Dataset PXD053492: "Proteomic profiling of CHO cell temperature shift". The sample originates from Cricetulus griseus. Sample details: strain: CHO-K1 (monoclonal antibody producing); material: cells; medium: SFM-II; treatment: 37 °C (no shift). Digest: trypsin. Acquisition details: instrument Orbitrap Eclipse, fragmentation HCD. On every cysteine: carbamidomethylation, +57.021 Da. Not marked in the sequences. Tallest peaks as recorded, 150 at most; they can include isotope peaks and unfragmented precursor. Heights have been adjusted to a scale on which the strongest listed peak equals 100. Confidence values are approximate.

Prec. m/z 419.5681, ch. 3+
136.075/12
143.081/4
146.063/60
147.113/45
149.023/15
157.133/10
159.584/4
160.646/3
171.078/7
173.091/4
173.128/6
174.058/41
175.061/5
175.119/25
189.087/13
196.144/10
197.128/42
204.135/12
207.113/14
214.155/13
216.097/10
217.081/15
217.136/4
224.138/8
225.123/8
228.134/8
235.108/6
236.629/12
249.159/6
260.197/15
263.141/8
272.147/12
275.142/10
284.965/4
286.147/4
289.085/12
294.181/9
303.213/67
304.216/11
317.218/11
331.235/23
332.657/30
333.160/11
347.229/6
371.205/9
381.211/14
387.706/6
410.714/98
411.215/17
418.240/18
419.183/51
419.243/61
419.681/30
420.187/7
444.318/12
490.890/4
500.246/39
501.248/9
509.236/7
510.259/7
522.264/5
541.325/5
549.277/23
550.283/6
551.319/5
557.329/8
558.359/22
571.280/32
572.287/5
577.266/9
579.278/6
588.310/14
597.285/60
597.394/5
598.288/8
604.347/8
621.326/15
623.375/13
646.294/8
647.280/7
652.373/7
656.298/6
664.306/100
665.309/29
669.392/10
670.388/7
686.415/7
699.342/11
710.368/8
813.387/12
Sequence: VRDEAQNLALK
Conf.: secure
Elemental formula: C53H93N17O18; Mass error: -4.7 ppm; Neutral mass: 1255.682 Da; Stretches of unproven order: V1-D3
Assignments: y1 147.11; y2 260.20; y3 331.24; y4 444.32; y5 558.36; y6 686.42; b3 371.21; b4 500.25; b5 571.28; b5²⁺ 286.15; b6 699.34; b7 813.39; y5-NH3 541.33; y6-NH3 669.39; b4 iso1 501.25; b5 iso1 572.29